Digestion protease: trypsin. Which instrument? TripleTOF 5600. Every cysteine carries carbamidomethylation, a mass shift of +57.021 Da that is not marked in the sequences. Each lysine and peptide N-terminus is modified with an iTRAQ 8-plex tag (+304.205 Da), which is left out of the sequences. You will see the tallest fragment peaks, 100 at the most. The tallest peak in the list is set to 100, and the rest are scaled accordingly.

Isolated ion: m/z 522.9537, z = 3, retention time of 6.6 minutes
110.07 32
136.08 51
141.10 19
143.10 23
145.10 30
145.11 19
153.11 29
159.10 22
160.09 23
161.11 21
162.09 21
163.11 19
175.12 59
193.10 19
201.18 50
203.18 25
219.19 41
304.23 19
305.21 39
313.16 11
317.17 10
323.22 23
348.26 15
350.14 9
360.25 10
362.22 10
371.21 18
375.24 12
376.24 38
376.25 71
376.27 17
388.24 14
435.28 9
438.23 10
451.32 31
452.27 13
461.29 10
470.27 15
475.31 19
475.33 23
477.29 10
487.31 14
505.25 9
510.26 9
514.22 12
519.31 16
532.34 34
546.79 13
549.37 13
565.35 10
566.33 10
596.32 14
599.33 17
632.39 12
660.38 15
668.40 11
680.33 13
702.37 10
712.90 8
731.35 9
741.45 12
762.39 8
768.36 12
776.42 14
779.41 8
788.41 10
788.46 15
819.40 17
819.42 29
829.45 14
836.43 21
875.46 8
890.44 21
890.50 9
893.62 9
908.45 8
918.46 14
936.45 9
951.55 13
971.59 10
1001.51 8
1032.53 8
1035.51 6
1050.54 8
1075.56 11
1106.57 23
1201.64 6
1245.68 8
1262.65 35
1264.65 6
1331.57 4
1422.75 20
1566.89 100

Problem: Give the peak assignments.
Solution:
mz,ion
136.08,Imm-Y
175.12,y1
305.21,cleaved tag
348.26,a1
371.21,y3-NH3
376.25,b1
388.24,y3
470.27,y4-NH3
475.31,b2
487.31,y4
532.34,b3
546.79,y10²⁺
596.32,y11²⁺
599.33,y5-NH3
632.39,a4
660.38,b4
762.39,y6-NH3
779.41,y6
788.46,b6
819.42,y7-NH3
836.43,y7
890.44,y8-NH3
951.55,b7
1035.51,y9
1075.56,y10-NH3

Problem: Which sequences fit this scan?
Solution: AVGQAGYEVGRR
Reliability: near certain, 99%
Close rivals: none in contention

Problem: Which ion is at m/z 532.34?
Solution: What appears at m/z 532.34 is b3, namely the first 3 residues (AVG), charge 1+.

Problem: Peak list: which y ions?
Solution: y1, y3, y4, y6, y7, y9, y10 and y11.

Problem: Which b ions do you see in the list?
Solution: b1, b2, b3, b4, b6 and b7.